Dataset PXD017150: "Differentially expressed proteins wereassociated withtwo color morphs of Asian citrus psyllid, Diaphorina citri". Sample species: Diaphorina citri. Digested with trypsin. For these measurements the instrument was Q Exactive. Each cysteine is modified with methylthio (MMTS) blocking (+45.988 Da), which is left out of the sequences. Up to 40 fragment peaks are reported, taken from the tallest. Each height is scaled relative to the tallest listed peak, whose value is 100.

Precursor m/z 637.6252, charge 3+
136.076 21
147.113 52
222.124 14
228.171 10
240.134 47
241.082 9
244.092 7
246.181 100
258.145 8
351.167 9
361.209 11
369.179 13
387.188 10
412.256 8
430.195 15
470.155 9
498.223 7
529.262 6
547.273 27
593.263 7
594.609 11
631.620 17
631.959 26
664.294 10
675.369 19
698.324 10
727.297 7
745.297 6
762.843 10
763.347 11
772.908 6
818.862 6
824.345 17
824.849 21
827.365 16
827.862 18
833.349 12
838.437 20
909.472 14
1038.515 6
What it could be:
#1 EKEENDQEAYKADDVK [0.99]
Formula: C79H123N21O34
Share of listed intensity explained: 89%
Protein match: Uncharacterized protein LOC103513571 (LOC103513571, A0A1S3D8H4)
Position in protein: 41-56
Fragment annotation:
147.113	y1
246.181	y2
361.209	y3
547.273	y5
675.369	y6
838.437	y7
909.472	y8
1038.515	y9
698.324	y12++
762.843	y13++
827.365	y14++
594.609	y15+++
258.145	b2
387.188	b3
745.297	b6
833.349	b14++
228.171	y2-H2O
529.262	y5-H2O
818.862	y14-NH3++
240.134	b2-H2O
369.179	b3-H2O
498.223	b4-H2O
727.297	b6-H2O
824.345	b14-H2O++
631.620	prec-H2O+++
631.959	prec-NH3+++
244.092	internal-EN
430.195	internal-KADD
136.076	Y immonium
763.347	y13++ 13C
824.849	b14-H2O++ 13C
827.862	y14++ 13C